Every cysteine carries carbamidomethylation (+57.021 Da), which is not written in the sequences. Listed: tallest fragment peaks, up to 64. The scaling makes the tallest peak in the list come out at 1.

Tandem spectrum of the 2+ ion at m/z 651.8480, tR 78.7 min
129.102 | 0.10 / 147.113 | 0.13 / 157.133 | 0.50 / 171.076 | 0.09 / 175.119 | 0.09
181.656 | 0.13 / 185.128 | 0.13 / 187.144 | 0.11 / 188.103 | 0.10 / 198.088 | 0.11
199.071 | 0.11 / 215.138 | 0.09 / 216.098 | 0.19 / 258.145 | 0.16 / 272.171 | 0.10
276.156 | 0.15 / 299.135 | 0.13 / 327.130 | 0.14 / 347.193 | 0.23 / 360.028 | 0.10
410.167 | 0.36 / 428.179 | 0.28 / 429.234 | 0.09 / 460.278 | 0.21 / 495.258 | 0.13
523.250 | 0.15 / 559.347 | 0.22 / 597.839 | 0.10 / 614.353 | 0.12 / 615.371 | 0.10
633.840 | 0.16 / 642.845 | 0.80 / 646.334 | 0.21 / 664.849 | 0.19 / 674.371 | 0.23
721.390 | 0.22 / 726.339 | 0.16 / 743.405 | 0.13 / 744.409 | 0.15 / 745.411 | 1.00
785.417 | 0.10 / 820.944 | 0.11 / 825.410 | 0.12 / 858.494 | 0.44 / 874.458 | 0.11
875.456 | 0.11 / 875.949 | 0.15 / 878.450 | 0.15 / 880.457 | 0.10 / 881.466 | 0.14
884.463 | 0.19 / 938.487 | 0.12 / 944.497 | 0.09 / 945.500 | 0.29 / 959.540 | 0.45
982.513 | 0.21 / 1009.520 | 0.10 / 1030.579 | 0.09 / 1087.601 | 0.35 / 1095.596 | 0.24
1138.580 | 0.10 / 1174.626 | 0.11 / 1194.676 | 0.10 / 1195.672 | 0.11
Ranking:
1) QSGATIADVLAEK (0.99)
Calculated mass: 1301.6827 Da
Backbone bonds with an ion: 12 of 12
Protein: ESX-1 secretion-associated protein EspI (espI, P9WJC5)
Protein's organism: Mycobacterium tuberculosis
Neutral mass: 1301.681 Da
Assignments:
129.102 | 0.10 y1-H2O / 147.113 | 0.13 y1 / 157.133 | 0.50 internal-IA-CO / 171.076 | 0.09 ? / 175.119 | 0.09 ?
181.656 | 0.13 ? / 185.128 | 0.13 internal-IA / 187.144 | 0.11 internal-TI-CO / 188.103 | 0.10 a2 / 198.088 | 0.11 b2-H2O
199.071 | 0.11 b2-NH3 / 215.138 | 0.09 internal-TI / 216.098 | 0.19 b2 / 258.145 | 0.16 y2-H2O / 272.171 | 0.10 ?
276.156 | 0.15 y2 / 299.135 | 0.13 ? / 327.130 | 0.14 b4-NH3 / 347.193 | 0.23 y3 / 360.028 | 0.10 ?
410.167 | 0.36 ? / 428.179 | 0.28 b5-NH3 / 429.234 | 0.09 ? / 460.278 | 0.21 y4 / 495.258 | 0.13 ?
523.250 | 0.15 ? / 559.347 | 0.22 y5 / 597.839 | 0.10 ? / 614.353 | 0.12 ? / 615.371 | 0.10 ?
633.840 | 0.16 ? / 642.845 | 0.80 precursor-H2O^2 / 646.334 | 0.21 ? / 664.849 | 0.19 ? / 674.371 | 0.23 y6
721.390 | 0.22 ? / 726.339 | 0.16 b8-H2O / 743.405 | 0.13 ? / 744.409 | 0.15 ? / 745.411 | 1.00 y7
785.417 | 0.10 ? / 820.944 | 0.11 ? / 825.410 | 0.12 b9-H2O / 858.494 | 0.44 y8 / 874.458 | 0.11 ?
875.456 | 0.11 ? / 875.949 | 0.15 ? / 878.450 | 0.15 ? / 880.457 | 0.10 ? / 881.466 | 0.14 ?
884.463 | 0.19 ? / 938.487 | 0.12 b10-H2O / 944.497 | 0.09 ? / 945.500 | 0.29 ? / 959.540 | 0.45 y9
982.513 | 0.21 ? / 1009.520 | 0.10 b11-H2O / 1030.579 | 0.09 y10 / 1087.601 | 0.35 y11 / 1095.596 | 0.24 ?
1138.580 | 0.10 b12-H2O / 1174.626 | 0.11 y12 / 1194.676 | 0.10 ? / 1195.672 | 0.11 ?

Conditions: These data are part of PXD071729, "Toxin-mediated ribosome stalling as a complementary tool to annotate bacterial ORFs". Source species: Mycobacterium tuberculosis H37Rv. The digesting enzyme was trypsin. Instrument = Orbitrap Eclipse.